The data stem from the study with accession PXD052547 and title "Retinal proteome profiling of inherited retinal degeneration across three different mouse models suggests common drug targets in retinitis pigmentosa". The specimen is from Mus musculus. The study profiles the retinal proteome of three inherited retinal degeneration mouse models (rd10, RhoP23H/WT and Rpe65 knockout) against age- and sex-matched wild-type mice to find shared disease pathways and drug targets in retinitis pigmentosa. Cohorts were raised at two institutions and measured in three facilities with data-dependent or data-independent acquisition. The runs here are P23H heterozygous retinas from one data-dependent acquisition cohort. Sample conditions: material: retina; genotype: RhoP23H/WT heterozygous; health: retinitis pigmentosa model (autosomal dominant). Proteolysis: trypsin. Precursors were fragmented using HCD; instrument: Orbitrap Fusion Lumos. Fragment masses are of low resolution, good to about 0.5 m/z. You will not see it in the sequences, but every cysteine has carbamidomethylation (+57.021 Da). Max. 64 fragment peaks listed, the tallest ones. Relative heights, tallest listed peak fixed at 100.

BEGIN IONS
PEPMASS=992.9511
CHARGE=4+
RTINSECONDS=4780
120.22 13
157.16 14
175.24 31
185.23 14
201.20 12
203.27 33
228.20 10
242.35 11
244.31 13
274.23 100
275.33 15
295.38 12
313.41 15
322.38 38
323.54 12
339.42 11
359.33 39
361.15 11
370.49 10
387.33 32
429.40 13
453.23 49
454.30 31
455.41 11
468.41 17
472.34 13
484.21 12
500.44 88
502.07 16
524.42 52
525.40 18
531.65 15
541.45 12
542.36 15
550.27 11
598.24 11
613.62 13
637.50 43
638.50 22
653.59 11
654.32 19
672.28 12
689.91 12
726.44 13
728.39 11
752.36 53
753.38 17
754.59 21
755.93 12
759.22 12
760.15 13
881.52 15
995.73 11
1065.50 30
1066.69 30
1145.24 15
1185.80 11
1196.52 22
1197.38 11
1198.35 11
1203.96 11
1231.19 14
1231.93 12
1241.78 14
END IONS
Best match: MAAISESNINLCGSHCGVSIGEDGPSQMALEDLAMFR selected as M+1
Match probability: 0.70
Not ruled out: MAAISESNIN(+0.98)LCGSHCGVSIGEDGPSQMALEDLAMFR (confidence 0.10); MAAISESN(+0.98)INLCGSHCGVSIGEDGPSQMALEDLAMFR (confidence 0.05); something unlisted (confidence 0.15)
From protein: Transketolase (Tkt, P40142)
Location: 402-438
Taxon: Mus musculus
Measured neutral mass: 3967.775 Da (M+1 peak)
Peak assignments, assuming the first: 175.24 is y1 | 322.38 is y2 | 453.23 is y3 | 524.42 is y4 | 637.50 is y5 | 752.36 is y6 | 881.52 is y7 | 1065.50 is y9 | 1196.52 is y10 | 203.27 is b2 | 274.23 is b3 | 387.33 is b4 | 157.16 is y1-H2O | 185.23 is b2-H2O | 120.22 is imm. F | 525.40 is y4+i | 638.50 is y5+i | 753.38 is y6+i | 1197.38 is y10+i